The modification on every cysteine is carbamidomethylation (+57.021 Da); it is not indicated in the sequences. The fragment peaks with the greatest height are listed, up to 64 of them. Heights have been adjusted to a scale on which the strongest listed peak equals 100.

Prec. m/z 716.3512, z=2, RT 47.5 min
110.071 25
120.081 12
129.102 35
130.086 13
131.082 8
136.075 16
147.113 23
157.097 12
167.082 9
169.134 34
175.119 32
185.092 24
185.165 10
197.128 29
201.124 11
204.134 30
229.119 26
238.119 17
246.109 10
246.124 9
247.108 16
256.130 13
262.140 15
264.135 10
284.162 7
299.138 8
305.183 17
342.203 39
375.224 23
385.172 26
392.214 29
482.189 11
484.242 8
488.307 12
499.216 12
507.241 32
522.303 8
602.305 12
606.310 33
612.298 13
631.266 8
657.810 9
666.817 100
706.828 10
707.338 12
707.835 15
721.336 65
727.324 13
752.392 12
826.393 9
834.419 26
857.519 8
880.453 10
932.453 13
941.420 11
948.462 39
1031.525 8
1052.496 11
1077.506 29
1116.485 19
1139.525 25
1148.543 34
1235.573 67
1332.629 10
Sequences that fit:
1. VPSAENIDVDSTGK (confidence 0.99)
Chemical formula: C59H98N16O25
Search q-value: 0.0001
Protein match: Formate--tetrahydrofolate ligase (fhs, A0A857DEV4)
Residues: 540-553
Protein's organism: Dehalobacter restrictus
Residues the ladder does not order: none
Ion assignments:
* 666.817 = y13^2+
* 1235.573 = y12
* 721.336 = y7
* 948.462 = y9
* 129.102 = y1-18
* 1148.543 = y11
* 169.134 = a2
* 606.310 = y6
* 507.241 = y5
* 204.134 = y2
* 1077.506 = y10
* 197.128 = b2
* 392.214 = y4
* 834.419 = y8
* 229.119 = int(ID)
* 385.172 = int(PSAE)
* 185.092 = int(PS)
* 147.113 = y1
* 305.183 = y3
* 238.119 = int(PSA-18)
* 707.835 = prec-17^2+
* 612.298 = int(PSAENI)
* 256.130 = int(PSA)
* 130.086 = y1-17
* 157.097 = int(PS-28)
* 499.216 = int(PSAEN)
* 201.124 = int(ID-28)
* 246.109 = int(STG)
* 1332.629 = y13
* 826.393 = b8
* 167.082 = int(PS-18)
* 657.810 = y13-18^2+
* 484.242 = b5
* 284.162 = b3
Another precursor seems to contribute: QYSGDQTETFVR (2+, m/z 715.83): y1 175.119, y4 522.303, y6 752.392, y7 880.453, y9 1052.496, y10 1139.525

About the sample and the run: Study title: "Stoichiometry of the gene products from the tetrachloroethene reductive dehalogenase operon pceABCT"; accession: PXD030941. Biological source: Dehalobacter restrictus. The protease used was trypsin. The mass spectrometer used was Orbitrap Exploris 480, with HCD as the fragmentation method.